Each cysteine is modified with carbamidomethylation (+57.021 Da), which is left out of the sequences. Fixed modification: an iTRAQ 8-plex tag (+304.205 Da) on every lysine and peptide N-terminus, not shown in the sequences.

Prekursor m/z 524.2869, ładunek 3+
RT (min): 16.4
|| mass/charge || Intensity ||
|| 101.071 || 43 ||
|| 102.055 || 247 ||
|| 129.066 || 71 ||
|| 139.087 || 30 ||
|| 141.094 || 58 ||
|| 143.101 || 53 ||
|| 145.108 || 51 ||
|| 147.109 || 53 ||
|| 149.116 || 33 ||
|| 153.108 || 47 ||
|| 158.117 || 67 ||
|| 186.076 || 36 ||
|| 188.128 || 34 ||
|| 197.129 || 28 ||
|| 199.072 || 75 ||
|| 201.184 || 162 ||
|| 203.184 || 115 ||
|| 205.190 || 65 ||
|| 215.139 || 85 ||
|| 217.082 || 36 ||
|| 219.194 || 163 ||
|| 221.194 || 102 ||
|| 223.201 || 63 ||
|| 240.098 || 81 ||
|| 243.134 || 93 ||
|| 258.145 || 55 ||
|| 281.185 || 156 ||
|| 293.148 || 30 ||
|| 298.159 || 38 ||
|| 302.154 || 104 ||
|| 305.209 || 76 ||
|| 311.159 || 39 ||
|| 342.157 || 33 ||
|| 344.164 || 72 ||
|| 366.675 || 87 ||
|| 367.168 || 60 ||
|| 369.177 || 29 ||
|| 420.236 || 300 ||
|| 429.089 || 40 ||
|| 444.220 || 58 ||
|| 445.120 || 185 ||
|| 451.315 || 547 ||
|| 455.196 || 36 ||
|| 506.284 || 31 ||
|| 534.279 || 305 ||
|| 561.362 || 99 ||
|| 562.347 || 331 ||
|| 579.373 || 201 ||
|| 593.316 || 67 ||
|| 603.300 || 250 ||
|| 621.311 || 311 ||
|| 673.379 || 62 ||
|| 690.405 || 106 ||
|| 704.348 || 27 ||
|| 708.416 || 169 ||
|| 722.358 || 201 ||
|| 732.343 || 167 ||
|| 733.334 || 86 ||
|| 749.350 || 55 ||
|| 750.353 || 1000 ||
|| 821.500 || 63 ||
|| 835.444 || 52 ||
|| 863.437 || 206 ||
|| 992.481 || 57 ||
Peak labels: y_1 = 451.32, y_2 = 579.37, y_3 = 708.42, y_4 = 821.50, b_1 = 420.24, b_2 = 534.28, b_3 = 621.31, b_4 = 750.35, b_5 = 863.44, b_6 = 992.48, y_2-H2O = 561.36, y_2-NH3 = 562.35, y_3-H2O = 690.41, b_3-H2O = 603.30, b_4-H2O = 732.34, a_2 = 506.28, a_3 = 593.32, a_4 = 722.36, a_5 = 835.44, internal SE-H2O = 199.07, internal EL-CO = 215.14, internal SE = 217.08, internal EL = 243.13, Imm-Q = 101.07, Imm-E = 102.06, tag ion = 305.21, b_4-H2O iso1 = 733.33
What it could be:
#1 DNSELEQK	almost certain, 99%
Mods: only the fixed ones
Monoisotopic mass: 1569.8460 Da
Error: -4.5 ppm
Intensity explained: 68%
Bond coverage: 7 of 7
Protein match: DNA repair protein RAD50 (Rad50, Q9JIL8)
Residues: 285-292
Observed mass: 1569.839 Da
Order taken from the database: none

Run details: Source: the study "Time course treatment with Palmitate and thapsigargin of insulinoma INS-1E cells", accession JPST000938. The sample is from Rattus rattus. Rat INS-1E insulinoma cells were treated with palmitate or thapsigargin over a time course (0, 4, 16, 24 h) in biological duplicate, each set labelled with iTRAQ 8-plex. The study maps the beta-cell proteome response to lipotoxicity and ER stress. Enzyme: trypsin. The instrument in this experiment was LTQ Orbitrap Velos; ions were fragmented by HCD.